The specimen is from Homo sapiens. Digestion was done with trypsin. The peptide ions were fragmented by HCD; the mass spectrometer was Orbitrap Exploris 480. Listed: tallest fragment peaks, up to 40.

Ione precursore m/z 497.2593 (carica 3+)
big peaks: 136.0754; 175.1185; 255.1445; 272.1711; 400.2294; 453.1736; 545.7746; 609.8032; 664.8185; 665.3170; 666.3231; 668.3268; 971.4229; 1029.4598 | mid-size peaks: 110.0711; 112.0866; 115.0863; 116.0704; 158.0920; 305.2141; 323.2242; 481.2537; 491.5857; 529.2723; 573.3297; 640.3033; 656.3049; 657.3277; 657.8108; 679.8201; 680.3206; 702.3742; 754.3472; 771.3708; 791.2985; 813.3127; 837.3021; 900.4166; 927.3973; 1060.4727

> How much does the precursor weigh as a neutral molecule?
1488.756 Da [(m/z − 1.00728) × 3].

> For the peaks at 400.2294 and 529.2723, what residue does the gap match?
The gap amounts to 129.0429; the matching residue is glutamate (E) at residue mass 129.0426.

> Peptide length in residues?
The peptide has 9 residues.

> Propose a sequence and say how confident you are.
[+304.2071]-REENQEQPR (0.99)

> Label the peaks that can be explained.
immonium R-NH3 112.0866 | y1-NH3 158.0920 | y1 175.1185 | y2-NH3 255.1445 | y2 272.1711 | tag ion 305.2141 | y3 400.2294 | b5^2 481.2537 | precursor-NH3^3 491.5857 | y4 529.2723 | b6^2 545.7746 | b2-NH3 573.3297 | b7^2 609.8032 | y5-NH3 640.3033 | y5 657.3277 | b3-NH3 702.3742 | y6-NH3 754.3472 | y6 771.3708 | y7 900.4166 | y8 1029.4598

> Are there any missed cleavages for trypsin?
The peptide has 1, after R1.

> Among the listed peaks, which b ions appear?
b5, b6 and b7.

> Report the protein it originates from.
SPARC-like protein 1 (SPARCL1, Q14515), residues 160 to 168.

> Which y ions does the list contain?
y1, y2, y3, y4, y5, y6, y7 and y8.